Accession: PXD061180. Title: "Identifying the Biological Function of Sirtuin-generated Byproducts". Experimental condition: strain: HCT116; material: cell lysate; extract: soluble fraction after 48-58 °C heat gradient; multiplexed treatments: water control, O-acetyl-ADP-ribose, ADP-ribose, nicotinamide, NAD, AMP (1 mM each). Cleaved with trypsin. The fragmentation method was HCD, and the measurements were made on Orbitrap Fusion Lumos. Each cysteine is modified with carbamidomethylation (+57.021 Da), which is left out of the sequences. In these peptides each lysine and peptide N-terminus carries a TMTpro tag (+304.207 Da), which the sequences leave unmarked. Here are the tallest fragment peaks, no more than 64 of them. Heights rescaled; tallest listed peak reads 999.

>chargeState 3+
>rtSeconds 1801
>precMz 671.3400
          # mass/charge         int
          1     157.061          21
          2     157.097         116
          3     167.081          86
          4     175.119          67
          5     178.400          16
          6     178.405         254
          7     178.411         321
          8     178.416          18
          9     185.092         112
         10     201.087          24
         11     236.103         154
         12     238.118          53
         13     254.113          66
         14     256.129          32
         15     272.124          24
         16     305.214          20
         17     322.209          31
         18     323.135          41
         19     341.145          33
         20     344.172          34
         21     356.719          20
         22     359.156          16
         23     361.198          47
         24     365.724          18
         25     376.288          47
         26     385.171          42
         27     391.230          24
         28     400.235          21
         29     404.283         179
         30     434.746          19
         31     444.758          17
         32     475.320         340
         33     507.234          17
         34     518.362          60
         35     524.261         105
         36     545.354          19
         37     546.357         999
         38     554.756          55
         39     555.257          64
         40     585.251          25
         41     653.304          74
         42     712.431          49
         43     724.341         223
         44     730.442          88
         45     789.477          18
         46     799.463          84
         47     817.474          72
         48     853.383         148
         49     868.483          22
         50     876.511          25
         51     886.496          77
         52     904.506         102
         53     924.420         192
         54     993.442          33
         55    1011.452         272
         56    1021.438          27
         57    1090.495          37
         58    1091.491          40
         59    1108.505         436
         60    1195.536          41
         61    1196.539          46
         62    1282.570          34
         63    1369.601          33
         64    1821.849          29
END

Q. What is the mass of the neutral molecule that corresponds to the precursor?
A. Multiplying (m/z − 1.00728) by 3 gives a neutral mass of 2010.998 Da.

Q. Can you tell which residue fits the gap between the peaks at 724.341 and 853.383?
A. The interval measures 129.042 and matches glutamate (E), residue mass 129.043.

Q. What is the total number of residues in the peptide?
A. 16 residues.

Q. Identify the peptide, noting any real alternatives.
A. {"VAAPSSSPSAEAEYWR": "99%"}

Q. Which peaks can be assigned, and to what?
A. y1 at 175.119; y2 at 361.198; y3 at 524.261; y4 at 653.304; y5 at 724.341; y6 at 853.383; y7 at 924.420; y8 at 1011.452; y9 at 1108.505; y9^2 at 554.756; y10 at 1195.536; y11 at 1282.570; y12 at 1369.601; b1 at 404.283; b2 at 475.320; b3 at 546.357; b5 at 730.442; b6 at 817.474; b7 at 904.506; y2-17 at 344.172; y3-17 at 507.234; y8-18 at 993.442; y9-18 at 1090.495; b5-18 at 712.431; b6-18 at 799.463; b7-18 at 886.496; a1 at 376.288; a3 at 518.362; a6 at 789.477; a7 at 876.511; int. PS-28 at 157.097; int. PS-18 at 167.081; int. PS at 185.092; int. AE at 201.087; int. APS-18 at 238.118; int. PSS-18 at 254.113; int. APS at 256.129; int. PSS at 272.124; int. PSSS at 359.156; int. PSAE at 385.171; int. PSAEAE at 585.251; whole tag at 305.214; y9^2 iso1 at 555.257; y9-18 iso1 at 1091.491; y10 iso1 at 1196.539

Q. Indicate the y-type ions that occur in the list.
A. y1, y2, y3, y4, y5, y6, y7, y8, y9, y10, y11 and y12.

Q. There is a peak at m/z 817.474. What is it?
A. Peak m/z 817.474 -> b6: the first 6 residues (VAAPSS), charge 1+.

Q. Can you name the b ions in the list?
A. b1, b2, b3, b5, b6 and b7.

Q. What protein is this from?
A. Brefeldin A-inhibited guanine nucleotide-exchange protein 3 (ARFGEF3, Q5TH69), residues 1645 to 1660.